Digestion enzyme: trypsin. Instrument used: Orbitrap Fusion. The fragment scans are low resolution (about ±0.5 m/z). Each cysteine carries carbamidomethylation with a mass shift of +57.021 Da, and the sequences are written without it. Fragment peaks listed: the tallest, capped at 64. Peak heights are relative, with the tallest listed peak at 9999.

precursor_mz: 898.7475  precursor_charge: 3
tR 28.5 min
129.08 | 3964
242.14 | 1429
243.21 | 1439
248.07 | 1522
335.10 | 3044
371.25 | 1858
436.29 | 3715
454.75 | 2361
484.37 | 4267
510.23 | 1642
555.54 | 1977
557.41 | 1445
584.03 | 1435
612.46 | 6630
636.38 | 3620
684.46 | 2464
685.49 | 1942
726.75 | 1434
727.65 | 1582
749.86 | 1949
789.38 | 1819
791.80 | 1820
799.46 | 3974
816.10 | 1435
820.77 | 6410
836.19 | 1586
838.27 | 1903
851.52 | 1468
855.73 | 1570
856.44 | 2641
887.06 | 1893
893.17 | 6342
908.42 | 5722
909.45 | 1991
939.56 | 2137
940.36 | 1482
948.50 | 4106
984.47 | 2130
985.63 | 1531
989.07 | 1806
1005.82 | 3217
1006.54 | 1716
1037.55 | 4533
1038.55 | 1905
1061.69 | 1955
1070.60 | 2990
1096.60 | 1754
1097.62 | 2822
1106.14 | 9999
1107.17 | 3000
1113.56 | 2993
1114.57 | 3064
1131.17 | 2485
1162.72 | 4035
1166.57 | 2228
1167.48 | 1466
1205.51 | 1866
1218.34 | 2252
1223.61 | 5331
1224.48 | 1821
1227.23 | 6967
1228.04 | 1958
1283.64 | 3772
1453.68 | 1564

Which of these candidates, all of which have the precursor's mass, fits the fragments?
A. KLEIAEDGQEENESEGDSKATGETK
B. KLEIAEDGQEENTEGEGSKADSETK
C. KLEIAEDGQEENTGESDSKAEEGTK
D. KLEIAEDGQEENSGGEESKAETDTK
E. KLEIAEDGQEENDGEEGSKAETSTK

E, peptide KLEIAEDGQEENDGEEGSKAETSTK. b and y ions matched to peaks: 24 for A, 23 for B, 23 for C, 24 for D and 32 for E.

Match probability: 99%
Ions assigned:
129.08	y1-H2O
242.14	b2
248.07	y2
335.10	y3
371.25	b3
436.29	y4
454.75	y9^2+
484.37	b4
557.41	b10^2+
584.03	y11^2+
612.46	y12^2+
636.38	y6
684.46	b6
726.75	y14^2+
791.80	y15^2+
799.46	b7
851.52	y8
856.44	b8
893.17	parent-H2O^3+
908.42	y9
909.45	y9 iso1
939.56	y18-H2O^2+
948.50	y18^2+
984.47	b9
985.63	b9 iso1
1005.82	y19^2+
1037.55	y10
1038.55	y10 iso1
1061.69	y20-H2O^2+
1070.60	y20^2+
1096.60	b10-NH3
1106.14	y21^2+
1113.56	b10
1162.72	y22^2+
1166.57	y11
1167.48	y11 iso1
1223.61	y12
1224.48	y12 iso1
1227.23	y23^2+
1283.64	y24^2+
1453.68	b13-H2O